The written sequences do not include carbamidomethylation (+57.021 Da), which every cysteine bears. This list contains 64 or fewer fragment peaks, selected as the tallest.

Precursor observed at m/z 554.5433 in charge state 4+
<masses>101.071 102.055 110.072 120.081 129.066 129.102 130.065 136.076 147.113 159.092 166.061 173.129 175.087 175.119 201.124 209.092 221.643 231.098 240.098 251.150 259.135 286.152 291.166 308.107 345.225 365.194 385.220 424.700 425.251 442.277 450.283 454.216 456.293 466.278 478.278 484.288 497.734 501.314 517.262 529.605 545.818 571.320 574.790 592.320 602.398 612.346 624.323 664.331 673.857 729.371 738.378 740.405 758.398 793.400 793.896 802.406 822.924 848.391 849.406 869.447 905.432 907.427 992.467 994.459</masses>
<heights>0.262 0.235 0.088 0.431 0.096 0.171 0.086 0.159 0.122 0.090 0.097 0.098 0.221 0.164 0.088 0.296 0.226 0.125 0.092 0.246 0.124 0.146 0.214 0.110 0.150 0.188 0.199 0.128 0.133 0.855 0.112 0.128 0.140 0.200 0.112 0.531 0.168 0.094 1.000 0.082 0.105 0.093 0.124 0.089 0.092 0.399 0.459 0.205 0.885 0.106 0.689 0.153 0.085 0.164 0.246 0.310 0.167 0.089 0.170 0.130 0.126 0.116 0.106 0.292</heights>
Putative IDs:
#1 ERVVQQEVVRYEEEPGLR [very high]
Mods: none
Chemical formula: C95H155N29O32
Calculated mass: 2214.1393 Da
Matched intensity: 55%
Cleavages seen: 14 of 17
Protein: Periplakin (PPL, O60437)
Location: 1348-1365
Organism: Homo sapiens
Neutral mass: 2214.144 Da
Order not shown by the fragments: E1-R2, Y11-E12, G16-L17
Ions assigned:
y1 175.12
y3 345.23
y4 442.28
y4++ 221.64
y5 571.32
y8 992.47
y9++ 574.79
y10++ 624.32
y11++ 673.86
y12++ 738.38
y13++ 802.41
b2 286.15
b3 385.22
b4 484.29
b5 612.35
b6 740.41
b7 869.45
b12++ 758.40
b13++ 822.92
y4-NH3 425.25
y12-H2O++ 729.37
y13-H2O++ 793.40
y13-NH3++ 793.90
b4-H2O 466.28
a1 102.06
a4 456.29
immonium Q 101.07
immonium Y 136.08

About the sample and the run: The biological material was derived from Homo sapiens. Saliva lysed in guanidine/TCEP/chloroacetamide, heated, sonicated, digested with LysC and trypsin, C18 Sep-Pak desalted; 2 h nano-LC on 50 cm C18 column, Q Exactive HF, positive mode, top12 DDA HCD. The sample: material: stimulated saliva; extract: LysC and trypsin digest; method: nano-LC C18 reversed phase, Q Exactive HF, top12 DDA HCD. The peptides come from proteins digested with trypsin. The technique used to fragment the peptides was HCD.